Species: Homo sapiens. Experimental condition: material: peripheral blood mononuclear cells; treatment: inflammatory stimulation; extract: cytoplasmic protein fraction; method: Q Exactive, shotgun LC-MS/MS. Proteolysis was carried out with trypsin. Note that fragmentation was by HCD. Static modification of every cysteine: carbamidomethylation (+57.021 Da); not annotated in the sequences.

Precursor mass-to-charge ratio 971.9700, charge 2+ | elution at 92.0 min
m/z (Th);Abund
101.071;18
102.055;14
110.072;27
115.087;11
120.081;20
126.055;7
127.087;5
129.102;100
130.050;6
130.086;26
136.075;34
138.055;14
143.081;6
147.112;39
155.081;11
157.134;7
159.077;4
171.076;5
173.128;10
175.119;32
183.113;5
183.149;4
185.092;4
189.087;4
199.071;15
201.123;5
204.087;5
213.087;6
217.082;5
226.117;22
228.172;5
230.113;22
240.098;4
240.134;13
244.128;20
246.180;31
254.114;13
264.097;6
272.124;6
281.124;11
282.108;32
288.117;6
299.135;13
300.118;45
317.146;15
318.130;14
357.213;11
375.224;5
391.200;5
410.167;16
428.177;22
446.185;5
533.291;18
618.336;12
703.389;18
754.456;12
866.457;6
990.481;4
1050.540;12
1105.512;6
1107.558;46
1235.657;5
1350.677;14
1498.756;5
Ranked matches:
* [+43.0058]-SSTQFNKGPSYGLSAEVK | highly likely
Chemical formula: C84H131N23O30
Theoretical neutral mass: 1941.9432 Da
Mass error: -9.1 ppm
Intensity explained: 48%
Protein: Calponin-2 (CNN2, Q99439)
Residues whose order the peaks leave open: S1-N6, P9-S10, G12-L13, S14-A15
Fragment matches:
ion	m/z
Imm-Q	101.071
Imm-E	102.055
Imm-F	120.081
y1-H2O	129.102
y1-NH3	130.086
Imm-Y	136.075
y1	147.112
y2-H2O	228.172
y2	246.180
internal-SAE	288.117
internal-STQ-H2O	299.135
internal-STQ	317.146
y3-H2O	357.213
y3	375.224
y5	533.291
y12²⁺	618.336
y7	703.389
y8	866.457
y10	1050.540
y11	1107.558
y12	1235.657